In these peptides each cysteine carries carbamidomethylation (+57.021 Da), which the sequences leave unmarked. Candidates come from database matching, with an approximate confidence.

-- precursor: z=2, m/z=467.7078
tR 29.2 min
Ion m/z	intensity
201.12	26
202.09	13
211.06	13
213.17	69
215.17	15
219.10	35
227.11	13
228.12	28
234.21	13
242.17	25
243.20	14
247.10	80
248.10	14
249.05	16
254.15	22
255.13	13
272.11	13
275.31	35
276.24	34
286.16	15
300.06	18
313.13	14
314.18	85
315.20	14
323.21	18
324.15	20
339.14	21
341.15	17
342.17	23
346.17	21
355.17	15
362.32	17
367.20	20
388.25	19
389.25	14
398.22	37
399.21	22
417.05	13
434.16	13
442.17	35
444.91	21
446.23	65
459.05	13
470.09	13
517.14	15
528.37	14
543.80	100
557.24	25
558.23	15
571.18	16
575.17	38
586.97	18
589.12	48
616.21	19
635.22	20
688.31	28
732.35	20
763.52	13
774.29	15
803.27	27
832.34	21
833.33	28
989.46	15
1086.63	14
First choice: MDVFTQHG
Match probability: 0.99
Also possible: none in contention
Mods: none; Elemental formula: C40H59N11O13S; Error: -0.4 ppm; Backbone bonds with an ion: 6 of 7; Source protein: o-succinylbenzoate synthase (menC, O34514); Taxon: Bacillus subtilis; Neutral mass: 933.401 Da; Order not shown by the fragments: H7-G8
Assigned peaks:
ion	m/z
y2	213.17
y3	341.15
y4	442.17
y5	589.12
y6	688.31
y7	803.27
b2	247.10
b3	346.17
y3-H2O	323.21
y3-NH3	324.15
a2	219.10

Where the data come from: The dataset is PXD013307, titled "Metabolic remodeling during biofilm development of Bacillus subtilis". The sample was sourced from Bacillus subtilis subsp. subtilis NCIB 3610 = ATCC 6051 = DSM 10. Recorded for this sample: strain: NCIB 3610; material: pellicle biofilm cells; time: 32 h. Digestion protease: trypsin. The fragments were produced by HCD. Fragment tolerance: 0.5 m/z.